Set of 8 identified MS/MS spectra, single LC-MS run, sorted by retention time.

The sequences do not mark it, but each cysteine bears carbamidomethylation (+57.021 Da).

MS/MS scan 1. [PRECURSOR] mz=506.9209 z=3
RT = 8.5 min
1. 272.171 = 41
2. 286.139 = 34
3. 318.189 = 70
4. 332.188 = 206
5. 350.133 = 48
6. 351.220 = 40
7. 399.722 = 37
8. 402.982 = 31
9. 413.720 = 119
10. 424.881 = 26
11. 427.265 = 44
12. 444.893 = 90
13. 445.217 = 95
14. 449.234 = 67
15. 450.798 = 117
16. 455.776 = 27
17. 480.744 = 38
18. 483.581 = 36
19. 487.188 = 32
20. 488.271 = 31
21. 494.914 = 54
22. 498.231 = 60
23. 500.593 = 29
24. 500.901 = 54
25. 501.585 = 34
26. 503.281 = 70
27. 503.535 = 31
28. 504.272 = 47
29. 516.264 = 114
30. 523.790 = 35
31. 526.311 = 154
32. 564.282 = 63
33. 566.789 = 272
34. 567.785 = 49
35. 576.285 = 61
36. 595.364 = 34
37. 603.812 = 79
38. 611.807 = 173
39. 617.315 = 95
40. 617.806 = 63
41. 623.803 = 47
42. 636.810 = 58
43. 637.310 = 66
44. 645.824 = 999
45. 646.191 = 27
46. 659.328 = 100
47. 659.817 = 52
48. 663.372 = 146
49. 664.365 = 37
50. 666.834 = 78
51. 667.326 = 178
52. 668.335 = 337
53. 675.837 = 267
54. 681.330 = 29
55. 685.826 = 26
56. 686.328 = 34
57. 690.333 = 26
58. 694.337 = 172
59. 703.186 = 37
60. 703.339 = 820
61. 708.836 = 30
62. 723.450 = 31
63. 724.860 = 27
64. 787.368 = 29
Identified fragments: 645.82 (y12++), 703.34 (y13++), 566.79 (y10++), 694.34 (y13-H2O++), 516.26 (y9++), 617.32 (y11++), 637.31 (y12-NH3++), 636.81 (y12-H2O++), 504.27 (y4), 480.74 (y8++), 286.14 (b3), 690.33 (y6)
Assignment: LDGTTANRGEVTER (99%)
PTMs: none
Error: -1.7 ppm
Source protein: SNF2/helicase domain protein (MXAN_2859, Q1D8F3)

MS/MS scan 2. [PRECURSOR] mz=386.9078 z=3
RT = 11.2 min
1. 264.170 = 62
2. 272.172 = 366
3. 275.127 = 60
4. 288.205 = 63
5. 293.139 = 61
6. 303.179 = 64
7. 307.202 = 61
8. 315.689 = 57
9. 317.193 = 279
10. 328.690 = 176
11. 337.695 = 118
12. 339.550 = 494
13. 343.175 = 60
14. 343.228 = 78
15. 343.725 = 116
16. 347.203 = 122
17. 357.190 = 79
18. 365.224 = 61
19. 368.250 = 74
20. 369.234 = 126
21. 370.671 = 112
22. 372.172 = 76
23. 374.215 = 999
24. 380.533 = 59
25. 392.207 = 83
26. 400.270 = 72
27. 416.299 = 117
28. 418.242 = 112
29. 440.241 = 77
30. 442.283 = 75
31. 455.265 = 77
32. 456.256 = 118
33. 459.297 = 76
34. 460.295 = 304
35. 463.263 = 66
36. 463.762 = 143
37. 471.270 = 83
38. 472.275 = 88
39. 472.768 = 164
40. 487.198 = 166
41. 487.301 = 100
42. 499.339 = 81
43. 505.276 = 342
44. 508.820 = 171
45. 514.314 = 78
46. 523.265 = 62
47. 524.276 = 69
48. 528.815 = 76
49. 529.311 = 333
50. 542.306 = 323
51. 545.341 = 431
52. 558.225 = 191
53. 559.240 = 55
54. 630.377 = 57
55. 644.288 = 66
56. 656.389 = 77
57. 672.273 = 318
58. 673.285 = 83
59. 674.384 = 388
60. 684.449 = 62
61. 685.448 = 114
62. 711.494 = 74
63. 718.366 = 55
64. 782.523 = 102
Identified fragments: 339.55 (y9+++), 272.17 (y2), 460.30 (y8++), 508.82 (y9++), 782.52 (y7), 499.34 (y4), 711.49 (y6), 400.27 (y3), 307.20 (y8+++)
Assignment: AAPHALVVKPR (90%)
PTMs: none
Error: -1.5 ppm
Source protein: DNA polymerase IV (dinB, Q1D9A8)
Likely also present: AHYDANIGAAR [z=3] - 317.19 (y3), 374.22 (y4), 487.30 (y5), 672.27 (b6)

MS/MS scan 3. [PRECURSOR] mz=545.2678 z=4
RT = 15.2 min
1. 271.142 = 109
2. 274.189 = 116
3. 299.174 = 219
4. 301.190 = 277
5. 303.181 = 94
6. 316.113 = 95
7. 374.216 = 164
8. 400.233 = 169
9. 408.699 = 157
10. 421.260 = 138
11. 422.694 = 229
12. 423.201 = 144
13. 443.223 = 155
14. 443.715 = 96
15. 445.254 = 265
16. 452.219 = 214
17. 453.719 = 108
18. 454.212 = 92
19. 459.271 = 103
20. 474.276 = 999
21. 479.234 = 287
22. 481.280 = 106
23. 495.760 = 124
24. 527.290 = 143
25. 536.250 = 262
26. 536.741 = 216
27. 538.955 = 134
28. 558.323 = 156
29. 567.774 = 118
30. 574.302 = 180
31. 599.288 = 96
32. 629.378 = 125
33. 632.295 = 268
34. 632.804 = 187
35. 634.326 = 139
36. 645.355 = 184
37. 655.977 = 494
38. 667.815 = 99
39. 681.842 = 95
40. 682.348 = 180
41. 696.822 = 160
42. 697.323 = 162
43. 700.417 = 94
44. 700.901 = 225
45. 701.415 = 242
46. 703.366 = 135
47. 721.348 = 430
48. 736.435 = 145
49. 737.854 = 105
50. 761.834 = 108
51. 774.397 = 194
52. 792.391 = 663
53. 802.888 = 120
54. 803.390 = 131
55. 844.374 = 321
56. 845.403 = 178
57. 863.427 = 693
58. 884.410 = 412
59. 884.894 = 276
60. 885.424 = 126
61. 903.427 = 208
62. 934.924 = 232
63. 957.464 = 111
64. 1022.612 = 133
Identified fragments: 655.98 (y17+++), 884.41 (y15++), 445.25 (y4), 934.92 (y16++), 645.36 (b6), 574.30 (y5), 374.22 (y3), 803.39 (b14++ iso1), 802.89 (b14++), 667.82 (y11++), 599.29 (y10++), 303.18 (y2)
Assignment: LVPTYAQAHHIDEEEAAQR (99%)
PTMs: none
Error: -3.7 ppm
Source protein: Uncharacterized protein (MXAN_6023, Q1CZL5)
Likely also present: GAVAASFQDPK [z=2] - 299.17 (b4), 634.33 (y5), 792.39 (y7), 863.43 (y8)

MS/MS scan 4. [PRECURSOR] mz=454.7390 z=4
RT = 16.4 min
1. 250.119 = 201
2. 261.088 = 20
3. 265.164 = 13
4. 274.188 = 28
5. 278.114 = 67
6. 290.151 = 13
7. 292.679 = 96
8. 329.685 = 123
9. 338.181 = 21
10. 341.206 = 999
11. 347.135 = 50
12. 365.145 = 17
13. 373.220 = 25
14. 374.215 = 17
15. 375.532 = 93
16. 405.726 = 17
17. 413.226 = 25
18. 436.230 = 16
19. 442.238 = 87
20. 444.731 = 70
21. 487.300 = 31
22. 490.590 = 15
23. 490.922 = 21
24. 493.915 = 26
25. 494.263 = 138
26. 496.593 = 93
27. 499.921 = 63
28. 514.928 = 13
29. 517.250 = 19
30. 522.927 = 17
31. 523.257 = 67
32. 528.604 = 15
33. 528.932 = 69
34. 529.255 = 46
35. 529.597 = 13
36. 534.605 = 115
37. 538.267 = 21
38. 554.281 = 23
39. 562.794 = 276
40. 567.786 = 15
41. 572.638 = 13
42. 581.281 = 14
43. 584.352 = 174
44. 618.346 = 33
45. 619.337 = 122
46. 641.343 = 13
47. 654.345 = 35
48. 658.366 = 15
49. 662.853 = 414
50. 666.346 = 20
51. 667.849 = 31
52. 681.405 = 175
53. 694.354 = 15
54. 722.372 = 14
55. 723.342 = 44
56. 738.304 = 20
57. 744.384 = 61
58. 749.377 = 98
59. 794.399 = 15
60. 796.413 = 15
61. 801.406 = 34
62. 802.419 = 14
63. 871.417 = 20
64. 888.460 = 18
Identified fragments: 662.85 (y11++), 562.79 (y9++), 250.12 (NY-CO internal), 494.26 (y8++), 329.69 (y5++), 619.34 (y10++), 534.61 (y13+++), 496.59 (y12+++), 375.53 (y9+++), 442.24 (y11+++), 444.73 (y7++), 278.11 (NY internal), 744.38 (y12++), 347.14 (NYS-H2O internal), 654.35 (y11-NH3++), 801.41 (y13++), 413.23 (y10+++), 373.22 (y3), 554.28 (y9-NH3++), 338.18 (SIH internal), 888.46 (y7), 365.15 (NYS internal), 658.37 (y5), 722.37 (b12++), 641.34 (y5-NH3), 265.16 (y4++)
Assignment: TINYSIHVTEERPTR (99%)
PTMs: none
Error: -0.3 ppm
Source protein: Cyclase/dehydrase (MXAN_4454, Q1D3Z8)

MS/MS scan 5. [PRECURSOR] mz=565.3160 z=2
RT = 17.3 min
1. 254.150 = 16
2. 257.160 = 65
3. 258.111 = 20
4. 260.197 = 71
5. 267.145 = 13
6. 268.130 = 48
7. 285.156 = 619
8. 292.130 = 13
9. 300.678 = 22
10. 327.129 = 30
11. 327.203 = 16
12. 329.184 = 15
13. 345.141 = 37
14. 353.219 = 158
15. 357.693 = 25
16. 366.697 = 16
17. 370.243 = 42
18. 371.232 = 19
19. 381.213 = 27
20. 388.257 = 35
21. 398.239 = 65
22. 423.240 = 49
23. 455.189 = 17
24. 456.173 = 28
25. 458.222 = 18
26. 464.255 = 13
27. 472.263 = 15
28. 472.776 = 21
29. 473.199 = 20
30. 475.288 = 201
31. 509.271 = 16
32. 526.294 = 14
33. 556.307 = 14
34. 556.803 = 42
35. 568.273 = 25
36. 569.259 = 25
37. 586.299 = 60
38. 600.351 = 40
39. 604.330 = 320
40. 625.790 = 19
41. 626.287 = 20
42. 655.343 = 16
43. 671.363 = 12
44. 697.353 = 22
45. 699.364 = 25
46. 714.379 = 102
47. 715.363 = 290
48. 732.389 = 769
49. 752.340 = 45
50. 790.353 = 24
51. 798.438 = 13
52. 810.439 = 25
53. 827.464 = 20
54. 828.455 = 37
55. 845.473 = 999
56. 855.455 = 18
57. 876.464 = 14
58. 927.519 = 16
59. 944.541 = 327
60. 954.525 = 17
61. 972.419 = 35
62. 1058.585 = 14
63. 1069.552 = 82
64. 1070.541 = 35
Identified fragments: 845.47 (y7), 732.39 (y6), 285.16 (b3), 944.54 (y8), 604.33 (y5), 715.36 (y6-NH3), 475.29 (y4), 714.38 (y6-H2O), 260.20 (y2), 398.24 (b4), 257.16 (a3), 423.24 (y7++), 268.13 (b3-NH3), 370.24 (y3-H2O), 556.80 (precursor-NH3++), 345.14 (QES internal), 388.26 (y3), 327.13 (QES-H2O internal), 381.21 (b4-NH3), 357.69 (y6-H2O++), 472.78 (y8++), 827.46 (y7-H2O), 473.20 (QESQ internal), 371.23 (y3-NH3), 458.22 (LQES internal), 927.52 (y8-NH3), 366.70 (y6++), 655.34 (b6), 509.27 (b5-NH3), 327.20 (NVL internal), 329.18 (SQL internal), 526.29 (b5), 556.31 (precursor-H2O++), 1058.59 (y9), 267.15 (b3-H2O)
Assignment: ANVLQESQLK (99%)
PTMs: none
Error: +3.1 ppm
Source protein: General secretion pathway protein E, N-terminal domain protein (MXAN_4667, Q1D3E0)

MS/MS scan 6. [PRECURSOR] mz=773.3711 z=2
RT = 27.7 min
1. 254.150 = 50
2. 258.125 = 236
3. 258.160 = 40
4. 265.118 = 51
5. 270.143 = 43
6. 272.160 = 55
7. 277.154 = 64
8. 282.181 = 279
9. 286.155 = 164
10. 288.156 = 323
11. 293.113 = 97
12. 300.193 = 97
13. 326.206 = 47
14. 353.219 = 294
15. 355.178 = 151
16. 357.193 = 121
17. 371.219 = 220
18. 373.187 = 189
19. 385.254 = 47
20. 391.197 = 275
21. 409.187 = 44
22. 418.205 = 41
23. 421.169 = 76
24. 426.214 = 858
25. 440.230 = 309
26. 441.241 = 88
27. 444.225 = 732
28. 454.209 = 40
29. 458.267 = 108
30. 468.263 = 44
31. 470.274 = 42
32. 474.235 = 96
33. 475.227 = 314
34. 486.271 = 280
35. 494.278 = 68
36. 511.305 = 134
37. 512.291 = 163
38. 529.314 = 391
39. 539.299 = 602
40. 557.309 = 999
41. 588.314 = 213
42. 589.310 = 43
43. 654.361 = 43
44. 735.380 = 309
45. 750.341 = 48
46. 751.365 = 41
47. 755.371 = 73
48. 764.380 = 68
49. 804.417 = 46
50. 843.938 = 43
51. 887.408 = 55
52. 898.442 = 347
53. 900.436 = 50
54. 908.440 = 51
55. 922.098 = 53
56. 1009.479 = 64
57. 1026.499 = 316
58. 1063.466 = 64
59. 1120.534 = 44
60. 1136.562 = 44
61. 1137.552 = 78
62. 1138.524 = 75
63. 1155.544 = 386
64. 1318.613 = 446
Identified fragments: 1318.61 (y10), 1155.54 (y9), 898.44 (y7), 1026.50 (y8), 475.23 (y4), 735.38 (y6), 391.20 (b3), 588.31 (y5), 373.19 (b3-H2O), 286.16 (y2-H2O), 421.17 (YEQ internal), 1138.52 (y9-NH3), 1009.48 (y8-NH3), 418.21 (y3)
Assignment: NLYEQYFLGNER (99%)
PTMs: none
Error: +1.1 ppm
Source protein: Uncharacterized protein (MXAN_0371, Q1DFC8)

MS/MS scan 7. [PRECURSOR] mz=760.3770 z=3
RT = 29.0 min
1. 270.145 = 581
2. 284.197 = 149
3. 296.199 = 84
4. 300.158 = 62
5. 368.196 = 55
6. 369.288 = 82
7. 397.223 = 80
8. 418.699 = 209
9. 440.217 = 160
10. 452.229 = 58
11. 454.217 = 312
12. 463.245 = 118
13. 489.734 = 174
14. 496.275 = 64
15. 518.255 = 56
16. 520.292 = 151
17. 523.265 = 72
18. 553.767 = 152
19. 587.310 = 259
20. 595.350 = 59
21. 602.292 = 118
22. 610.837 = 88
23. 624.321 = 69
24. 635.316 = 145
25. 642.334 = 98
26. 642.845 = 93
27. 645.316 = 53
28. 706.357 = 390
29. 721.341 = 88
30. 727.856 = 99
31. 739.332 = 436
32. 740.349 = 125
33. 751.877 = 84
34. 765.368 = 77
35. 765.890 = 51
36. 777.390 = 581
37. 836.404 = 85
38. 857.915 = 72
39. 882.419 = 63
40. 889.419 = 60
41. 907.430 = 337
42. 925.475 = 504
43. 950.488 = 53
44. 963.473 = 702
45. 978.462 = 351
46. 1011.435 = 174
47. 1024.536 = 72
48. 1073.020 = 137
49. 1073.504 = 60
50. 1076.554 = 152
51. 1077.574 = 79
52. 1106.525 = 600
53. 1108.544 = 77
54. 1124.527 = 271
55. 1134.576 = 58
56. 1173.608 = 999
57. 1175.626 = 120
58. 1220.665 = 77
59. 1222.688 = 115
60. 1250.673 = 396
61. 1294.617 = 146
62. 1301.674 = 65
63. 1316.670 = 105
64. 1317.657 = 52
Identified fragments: 1173.61 (y10), 963.47 (y8), 1106.53 (b12), 777.39 (y7), 739.33 (b8), 706.36 (y6), 978.46 (b11), 907.43 (b10), 454.22 (b10++), 587.31 (y10++), 418.70 (b9++), 489.73 (b11++), 553.77 (b12++), 1076.55 (y9), 520.29 (y4), 635.32 (y5), 602.29 (b13++), 1316.67 (b14), 642.33 (y11-H2O++), 836.40 (b9), 751.88 (b15++), 397.22 (PLW internal), 523.27 (b6), 624.32 (b7), 1301.67 (y11), 300.16 (ADI internal), 889.42 (b10-H2O), 452.23 (b5), 368.20 (PAAQ internal)
Assignment: AAATHATDPAAQPLWAADIMTR (99%)
PTMs: none
Error: -3.2 ppm
Source protein: CBS domain protein (MXAN_4236, Q1D4L2)

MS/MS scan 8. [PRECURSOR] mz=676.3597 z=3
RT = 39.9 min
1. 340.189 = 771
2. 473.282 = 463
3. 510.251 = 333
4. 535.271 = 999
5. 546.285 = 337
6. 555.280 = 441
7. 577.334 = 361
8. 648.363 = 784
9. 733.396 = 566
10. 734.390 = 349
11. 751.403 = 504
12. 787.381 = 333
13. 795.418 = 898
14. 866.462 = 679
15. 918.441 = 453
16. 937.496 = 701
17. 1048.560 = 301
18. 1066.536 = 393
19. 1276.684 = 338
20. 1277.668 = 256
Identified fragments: 535.27 (y4), 795.42 (y6), 648.36 (y5), 340.19 (PLE internal), 937.50 (y8), 866.46 (y7), 733.40 (b7-H2O), 751.40 (b7), 555.28 (b5), 1066.54 (y9), 734.39 (b7-NH3), 1276.68 (y11)
Assignment: QLPSEPVPLEAAFLSICR (90%)
PTMs: only the fixed ones
Error: +0.8 ppm

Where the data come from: Sampled organism(s): Myxococcus xanthus DK 1622. The sample: strain: DK1622 background; material: cells. Proteins were proteolysed with trypsin. MS instrument: Orbitrap Exploris 480 | fragmentation: HCD.